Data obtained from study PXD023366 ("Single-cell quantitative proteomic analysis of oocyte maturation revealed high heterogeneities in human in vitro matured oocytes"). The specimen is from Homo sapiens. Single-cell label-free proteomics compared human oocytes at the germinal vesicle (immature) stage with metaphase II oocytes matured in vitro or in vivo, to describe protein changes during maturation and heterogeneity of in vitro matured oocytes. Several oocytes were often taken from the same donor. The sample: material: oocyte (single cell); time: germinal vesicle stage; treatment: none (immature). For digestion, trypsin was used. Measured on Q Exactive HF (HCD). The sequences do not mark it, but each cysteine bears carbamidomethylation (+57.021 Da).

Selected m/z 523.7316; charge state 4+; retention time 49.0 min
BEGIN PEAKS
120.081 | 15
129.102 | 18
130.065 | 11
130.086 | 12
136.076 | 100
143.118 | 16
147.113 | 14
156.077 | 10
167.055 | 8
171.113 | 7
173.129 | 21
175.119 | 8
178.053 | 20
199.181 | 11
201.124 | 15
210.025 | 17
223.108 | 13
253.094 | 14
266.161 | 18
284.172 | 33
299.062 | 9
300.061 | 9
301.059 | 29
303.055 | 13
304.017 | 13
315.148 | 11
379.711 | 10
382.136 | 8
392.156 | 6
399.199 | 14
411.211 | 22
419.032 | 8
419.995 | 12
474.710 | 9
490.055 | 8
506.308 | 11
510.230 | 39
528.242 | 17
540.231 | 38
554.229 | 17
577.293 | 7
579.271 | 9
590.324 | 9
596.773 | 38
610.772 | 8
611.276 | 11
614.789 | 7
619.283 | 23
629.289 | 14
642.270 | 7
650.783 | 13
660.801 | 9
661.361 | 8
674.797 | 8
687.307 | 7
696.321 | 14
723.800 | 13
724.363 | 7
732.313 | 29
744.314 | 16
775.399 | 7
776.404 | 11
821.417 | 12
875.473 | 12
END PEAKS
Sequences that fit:
1) YSLSPGIGYMIQDTEDHK with a calcium ion in place of two protons (+37.947 Da); the site is not settled [0.40]
2) other [0.60]
Annotated peaks:
BEGIN PEAKS
120.081 | 15 "none"
129.102 | 18 "y1-H2O"
130.065 | 11 "none"
130.086 | 12 "y1-NH3"
136.076 | 100 "Imm-Y"
143.118 | 16 "none"
147.113 | 14 "y1"
156.077 | 10 "none"
167.055 | 8 "none"
171.113 | 7 "none"
173.129 | 21 "none"
175.119 | 8 "none"
178.053 | 20 "none"
199.181 | 11 "none"
201.124 | 15 "none"
210.025 | 17 "none"
223.108 | 13 "a2"
253.094 | 14 "none"
266.161 | 18 "y2-H2O"
284.172 | 33 "y2"
299.062 | 9 "none"
300.061 | 9 "none"
301.059 | 29 "none"
303.055 | 13 "none"
304.017 | 13 "none"
315.148 | 11 "y5²⁺"
379.711 | 10 "none"
382.136 | 8 "EDH internal"
392.156 | 6 "none"
399.199 | 14 "y3"
411.211 | 22 "none"
419.032 | 8 "none"
419.995 | 12 "none"
474.710 | 9 "none"
490.055 | 8 "none"
506.308 | 11 "none"
510.230 | 39 "y4-H2O"
528.242 | 17 "y4"
540.231 | 38 "none"
554.229 | 17 "none"
577.293 | 7 "none"
579.271 | 9 "none"
590.324 | 9 "none"
596.773 | 38 "none"
610.772 | 8 "none"
611.276 | 11 "y5-H2O"
614.789 | 7 "none"
619.283 | 23 "none"
629.289 | 14 "y5"
642.270 | 7 "none"
650.783 | 13 "none"
660.801 | 9 "none"
661.361 | 8 "none"
674.797 | 8 "none"
687.307 | 7 "none"
696.321 | 14 "none"
723.800 | 13 "none"
724.363 | 7 "none"
732.313 | 29 "none"
744.314 | 16 "y12²⁺"
775.399 | 7 "b8"
776.404 | 11 "none"
821.417 | 12 "none"
875.473 | 12 "none"
END PEAKS